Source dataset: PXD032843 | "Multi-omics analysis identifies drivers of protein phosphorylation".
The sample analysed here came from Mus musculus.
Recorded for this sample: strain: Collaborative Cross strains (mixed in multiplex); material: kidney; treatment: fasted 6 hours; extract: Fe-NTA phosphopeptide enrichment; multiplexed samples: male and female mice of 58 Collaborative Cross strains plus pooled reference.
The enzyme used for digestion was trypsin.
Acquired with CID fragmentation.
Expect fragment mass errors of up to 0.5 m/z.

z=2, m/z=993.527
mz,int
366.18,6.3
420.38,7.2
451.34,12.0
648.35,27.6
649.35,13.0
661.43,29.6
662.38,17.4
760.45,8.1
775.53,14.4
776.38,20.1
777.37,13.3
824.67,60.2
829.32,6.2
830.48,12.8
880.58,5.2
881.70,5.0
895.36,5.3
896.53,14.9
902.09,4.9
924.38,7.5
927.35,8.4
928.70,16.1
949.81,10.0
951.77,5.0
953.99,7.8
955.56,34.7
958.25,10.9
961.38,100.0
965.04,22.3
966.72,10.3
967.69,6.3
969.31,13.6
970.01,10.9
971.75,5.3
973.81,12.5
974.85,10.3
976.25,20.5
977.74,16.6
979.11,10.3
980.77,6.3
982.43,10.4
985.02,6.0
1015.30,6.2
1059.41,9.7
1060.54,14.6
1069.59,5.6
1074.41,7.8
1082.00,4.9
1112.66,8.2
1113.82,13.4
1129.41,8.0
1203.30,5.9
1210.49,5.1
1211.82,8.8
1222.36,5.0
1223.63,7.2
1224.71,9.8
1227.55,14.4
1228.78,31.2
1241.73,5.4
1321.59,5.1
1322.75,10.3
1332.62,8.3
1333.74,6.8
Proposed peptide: [+304.2071]-DLDQPADS[+79.9663]VPLK[+304.2071]
Assignment confidence: confident
Competing matches: nothing close
Elemental formula: C72[13C]14H143N16[15N]4O30P; Theoretical neutral mass: 1985.0368 Da; Intensity explained: 18%; Bond coverage: 7 of 11; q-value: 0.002; Protein: Cadherin-16 (Cdh16, O88338); Residues: 816-827; Protein's organism: Mus musculus; Measured neutral mass: 1985.039 Da
Interpreted peaks: 451.34 (y1+) | 661.43 (y3+) | 760.45 (y4+) | 420.38 (b1+) | 648.35 (b3+) | 776.38 (b4+) | 1059.41 (b7+) | 1112.66 (y8-H3PO4+) | 1321.59 (y9-NH3+) | 1227.55 (b9-H3PO4+) | 649.35 (b3+ isotope)